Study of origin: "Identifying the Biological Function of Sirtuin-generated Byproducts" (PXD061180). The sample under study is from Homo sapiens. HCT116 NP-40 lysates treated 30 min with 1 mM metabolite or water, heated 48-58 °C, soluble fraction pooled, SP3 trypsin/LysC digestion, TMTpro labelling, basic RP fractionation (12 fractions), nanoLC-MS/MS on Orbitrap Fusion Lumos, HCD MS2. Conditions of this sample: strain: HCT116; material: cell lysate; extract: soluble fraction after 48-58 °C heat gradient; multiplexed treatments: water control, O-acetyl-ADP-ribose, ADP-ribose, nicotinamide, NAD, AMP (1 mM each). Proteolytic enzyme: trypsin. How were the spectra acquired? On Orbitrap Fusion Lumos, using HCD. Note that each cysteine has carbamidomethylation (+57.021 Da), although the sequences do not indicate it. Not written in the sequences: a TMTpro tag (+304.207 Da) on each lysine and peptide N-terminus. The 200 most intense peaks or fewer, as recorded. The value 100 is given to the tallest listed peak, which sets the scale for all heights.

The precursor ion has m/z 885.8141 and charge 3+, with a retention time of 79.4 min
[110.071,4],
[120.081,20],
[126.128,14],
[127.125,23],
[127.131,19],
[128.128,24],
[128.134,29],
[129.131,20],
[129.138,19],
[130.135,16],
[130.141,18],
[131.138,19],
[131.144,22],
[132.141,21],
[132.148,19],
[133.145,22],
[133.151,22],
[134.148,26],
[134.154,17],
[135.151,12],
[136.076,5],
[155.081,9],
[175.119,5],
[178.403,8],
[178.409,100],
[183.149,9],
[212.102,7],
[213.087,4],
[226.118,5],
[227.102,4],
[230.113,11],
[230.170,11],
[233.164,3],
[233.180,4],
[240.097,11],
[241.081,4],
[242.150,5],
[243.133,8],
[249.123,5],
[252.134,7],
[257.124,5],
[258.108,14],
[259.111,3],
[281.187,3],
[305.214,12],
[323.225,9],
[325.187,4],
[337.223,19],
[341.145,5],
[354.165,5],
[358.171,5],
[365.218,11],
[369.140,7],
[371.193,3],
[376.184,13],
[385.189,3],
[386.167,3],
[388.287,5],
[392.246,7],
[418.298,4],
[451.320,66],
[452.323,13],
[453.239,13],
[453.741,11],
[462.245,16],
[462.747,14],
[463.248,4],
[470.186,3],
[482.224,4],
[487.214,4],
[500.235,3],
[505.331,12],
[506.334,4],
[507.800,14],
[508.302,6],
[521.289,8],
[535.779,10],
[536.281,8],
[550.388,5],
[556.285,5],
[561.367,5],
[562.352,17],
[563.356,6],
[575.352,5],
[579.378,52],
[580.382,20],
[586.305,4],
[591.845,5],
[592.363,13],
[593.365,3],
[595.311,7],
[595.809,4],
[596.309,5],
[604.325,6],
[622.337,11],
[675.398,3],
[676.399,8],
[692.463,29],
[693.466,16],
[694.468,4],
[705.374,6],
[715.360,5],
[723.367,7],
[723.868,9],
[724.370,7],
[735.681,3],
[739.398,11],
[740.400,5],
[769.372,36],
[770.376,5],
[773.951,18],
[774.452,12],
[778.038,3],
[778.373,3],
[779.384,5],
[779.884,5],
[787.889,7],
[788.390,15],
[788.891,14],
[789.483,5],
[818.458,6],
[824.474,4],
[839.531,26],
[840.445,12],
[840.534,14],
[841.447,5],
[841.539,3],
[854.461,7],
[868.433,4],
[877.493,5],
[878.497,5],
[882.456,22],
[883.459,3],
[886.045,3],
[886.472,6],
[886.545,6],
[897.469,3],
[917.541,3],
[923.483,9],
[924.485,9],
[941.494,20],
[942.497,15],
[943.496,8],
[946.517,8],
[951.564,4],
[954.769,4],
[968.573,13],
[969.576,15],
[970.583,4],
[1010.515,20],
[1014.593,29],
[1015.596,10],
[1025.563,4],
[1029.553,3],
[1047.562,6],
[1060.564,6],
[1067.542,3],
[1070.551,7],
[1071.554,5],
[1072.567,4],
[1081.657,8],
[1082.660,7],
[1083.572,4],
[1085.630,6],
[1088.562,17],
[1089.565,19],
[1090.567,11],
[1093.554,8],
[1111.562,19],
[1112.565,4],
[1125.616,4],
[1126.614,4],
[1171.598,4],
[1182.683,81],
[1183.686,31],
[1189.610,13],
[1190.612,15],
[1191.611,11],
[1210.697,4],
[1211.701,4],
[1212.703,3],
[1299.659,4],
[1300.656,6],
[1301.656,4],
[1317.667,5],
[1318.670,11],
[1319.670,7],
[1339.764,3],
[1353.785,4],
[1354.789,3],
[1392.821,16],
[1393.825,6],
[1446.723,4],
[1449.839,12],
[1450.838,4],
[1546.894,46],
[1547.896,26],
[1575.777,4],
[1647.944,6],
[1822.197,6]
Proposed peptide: SISM(+15.99)TTFTQQEIEFLQK
Estimated probability: 99%
PTMs: oxidation on M4
Formula: C106[13C]14H193N23[15N]4O37S
Calculated monoisotopic mass: 2654.4123 Da
Backbone bonds with an ion: 16 of 16
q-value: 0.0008
Organism: Homo sapiens
Observed mass: 2654.420 Da
Order not shown by the fragments: none
Interpreted peaks: 120.081 immonium F; 126.128 tag reporter; 127.125 tag reporter; 127.131 tag reporter; 128.128 tag reporter; 128.134 tag reporter; 129.131 tag reporter; 129.138 tag reporter; 130.135 tag reporter; 130.141 tag reporter; 131.138 tag reporter; 131.144 tag reporter; 132.141 tag reporter; 132.148 tag reporter; 133.145 tag reporter; 133.151 tag reporter; 134.148 tag reporter; 134.154 tag reporter; 135.151 tag reporter; 305.214 intact tag; 358.171 internal TQQ; 371.193 internal QEI; 386.167 internal QQE; 392.246 b1; 451.320 y1; 452.323 y1 13C; 487.214 internal TQQE; 500.235 internal QEIE; 505.331 b2; 506.334 b2 13C; 561.367 y2-H2O; 562.352 y2-NH3; 563.356 y2-NH3 13C; 579.378 y2; 580.382 y2 13C; 592.363 b3; 593.365 b3 13C; 675.398 b4-CH4SO; 692.463 y3; 693.466 y3 13C; 694.468 y3 13C2; 739.398 b4; 740.400 b4 13C; 839.531 y4; 840.445 b5; 840.534 y4 13C; 841.447 b5 13C; 841.539 y4 13C2; 877.493 b6-CH4SO; 923.483 b6-H2O; 924.485 b6-H2O 13C; 941.494 b6; 942.497 b6 13C; 943.496 b6 13C2; 968.573 y5; 969.576 y5 13C; 970.583 y5 13C2; 1060.564 a7; 1067.542 y15-NH3²⁺; 1070.551 b7-H2O; 1071.554 b7-H2O 13C; 1081.657 y6; 1082.660 y6 13C; 1088.562 b7; 1089.565 b7 13C; 1090.567 b7 13C2; 1125.616 b8-CH4SO; 1126.614 b8-CH4SO 13C; 1171.598 b8-H2O; 1189.610 b8; 1190.612 b8 13C; 1191.611 b8 13C2; 1210.697 y7; 1211.701 y7 13C; 1212.703 y7 13C2; 1299.659 b9-H2O; 1300.656 b9-H2O 13C; 1301.656 b9-H2O 13C2; 1317.667 b9